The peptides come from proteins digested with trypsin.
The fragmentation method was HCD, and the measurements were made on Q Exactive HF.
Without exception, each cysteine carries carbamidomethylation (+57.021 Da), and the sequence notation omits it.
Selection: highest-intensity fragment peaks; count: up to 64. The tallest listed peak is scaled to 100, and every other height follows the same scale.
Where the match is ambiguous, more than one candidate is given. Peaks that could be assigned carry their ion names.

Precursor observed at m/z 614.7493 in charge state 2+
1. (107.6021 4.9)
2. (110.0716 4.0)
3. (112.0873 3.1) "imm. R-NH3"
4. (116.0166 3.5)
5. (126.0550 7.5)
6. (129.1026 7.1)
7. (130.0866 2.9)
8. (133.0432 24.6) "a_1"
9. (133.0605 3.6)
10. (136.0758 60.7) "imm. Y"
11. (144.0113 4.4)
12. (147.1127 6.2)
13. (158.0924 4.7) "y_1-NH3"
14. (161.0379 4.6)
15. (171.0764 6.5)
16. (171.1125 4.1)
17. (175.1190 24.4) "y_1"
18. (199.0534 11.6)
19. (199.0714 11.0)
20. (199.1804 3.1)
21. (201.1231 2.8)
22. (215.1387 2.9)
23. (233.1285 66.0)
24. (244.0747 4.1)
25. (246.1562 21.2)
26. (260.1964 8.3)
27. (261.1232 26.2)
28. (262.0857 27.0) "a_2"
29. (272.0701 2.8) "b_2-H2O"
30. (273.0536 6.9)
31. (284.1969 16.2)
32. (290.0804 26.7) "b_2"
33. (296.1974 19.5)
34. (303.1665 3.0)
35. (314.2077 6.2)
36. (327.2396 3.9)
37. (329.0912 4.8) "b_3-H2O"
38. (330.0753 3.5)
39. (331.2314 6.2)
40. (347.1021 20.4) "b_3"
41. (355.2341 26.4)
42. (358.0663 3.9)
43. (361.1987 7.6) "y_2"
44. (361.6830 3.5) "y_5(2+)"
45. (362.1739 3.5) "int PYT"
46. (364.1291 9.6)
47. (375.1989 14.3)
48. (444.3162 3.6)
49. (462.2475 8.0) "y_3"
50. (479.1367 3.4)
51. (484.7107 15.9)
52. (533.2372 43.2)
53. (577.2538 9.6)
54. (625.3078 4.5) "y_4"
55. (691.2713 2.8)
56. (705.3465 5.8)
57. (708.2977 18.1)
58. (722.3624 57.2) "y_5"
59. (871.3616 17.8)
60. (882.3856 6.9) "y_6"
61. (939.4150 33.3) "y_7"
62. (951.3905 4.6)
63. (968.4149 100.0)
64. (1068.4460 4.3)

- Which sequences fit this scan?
  CEGCPYTWR (prob. 99%)
Probably co-isolated: YPPYMSDEAR (2+, m/z 614.77): y_2 246.1562, b_2 261.1232, y_3 375.1989, y_5 577.2538, y_6 708.2977, y_7 871.3616, y_8 968.4149